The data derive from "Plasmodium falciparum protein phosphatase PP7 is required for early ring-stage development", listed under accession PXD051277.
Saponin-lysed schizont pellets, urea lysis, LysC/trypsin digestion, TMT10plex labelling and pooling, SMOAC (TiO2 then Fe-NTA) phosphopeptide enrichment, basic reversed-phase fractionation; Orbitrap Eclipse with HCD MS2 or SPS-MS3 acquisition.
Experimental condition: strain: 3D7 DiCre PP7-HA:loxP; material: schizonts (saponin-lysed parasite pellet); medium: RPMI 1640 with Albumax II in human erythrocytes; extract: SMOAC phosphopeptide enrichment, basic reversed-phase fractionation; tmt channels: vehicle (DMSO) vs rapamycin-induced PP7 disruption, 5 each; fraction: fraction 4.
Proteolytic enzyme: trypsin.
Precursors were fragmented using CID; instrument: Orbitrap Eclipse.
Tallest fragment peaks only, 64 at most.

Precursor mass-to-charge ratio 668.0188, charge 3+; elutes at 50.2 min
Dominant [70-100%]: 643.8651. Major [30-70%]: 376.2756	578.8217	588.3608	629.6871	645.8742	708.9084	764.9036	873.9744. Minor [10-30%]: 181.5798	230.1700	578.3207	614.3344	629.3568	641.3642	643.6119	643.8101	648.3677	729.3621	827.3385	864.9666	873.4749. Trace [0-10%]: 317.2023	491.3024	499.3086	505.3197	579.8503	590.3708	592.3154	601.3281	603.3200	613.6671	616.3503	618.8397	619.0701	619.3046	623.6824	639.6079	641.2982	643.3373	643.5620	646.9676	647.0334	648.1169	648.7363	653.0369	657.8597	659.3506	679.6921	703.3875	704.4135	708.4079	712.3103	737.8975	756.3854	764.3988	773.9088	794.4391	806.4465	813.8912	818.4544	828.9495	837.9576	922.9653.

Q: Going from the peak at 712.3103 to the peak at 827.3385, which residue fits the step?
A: The interval measures 115.0282 and matches aspartate (D), residue mass 115.0269.

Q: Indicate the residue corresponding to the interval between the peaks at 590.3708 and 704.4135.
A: Gap of 114.0427 observed, consistent with residue mass 114.0429 for asparagine (N).

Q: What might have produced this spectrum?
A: [+229.1629]-SIS[+79.9663]DDK[+229.1629]NNVDK[+229.1629]
Probability correct: 0.99

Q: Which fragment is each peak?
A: 376.2756 = y1+ +K[+229.1629] | 491.3024 = y2+ +D | 590.3708 = y3+ +V | 704.4135 = y4+ +N | 818.4544 = y5+ +N | 588.3608 = y6++ +K[+229.1629] | 645.8742 = y7++ +D | 703.3875 = y8++ +D | 317.2023 = b1+ +[+229.1629]-S | 712.3103 = b4+ +IS[+79.9663]D | 827.3385 = b5+ +D | 756.3854 = b9++ | 813.8912 = b10++ +D | 579.8503 = y6-NH3++ | 737.8975 = y9-H3PO4++ | 794.4391 = y10-H3PO4++ | 499.3086 = b3-H3PO4+ | 614.3344 = b4-H3PO4+ | 729.3621 = b5-H3PO4+ | 657.8597 = b8-H3PO4++ | 764.9036 = b10-H3PO4++ | 230.1700 = tag ion

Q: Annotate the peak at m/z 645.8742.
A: Assignment for m/z 645.8742: y7++, i.e. the last 7 residues (DKNNVDK), charge 2+.

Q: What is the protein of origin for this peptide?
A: leucine--tRNA ligase (PF3D7_0622800, C6KT64), residues 123 to 133.

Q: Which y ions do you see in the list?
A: y1, y2, y3, y4, y5, y6, y7 and y8.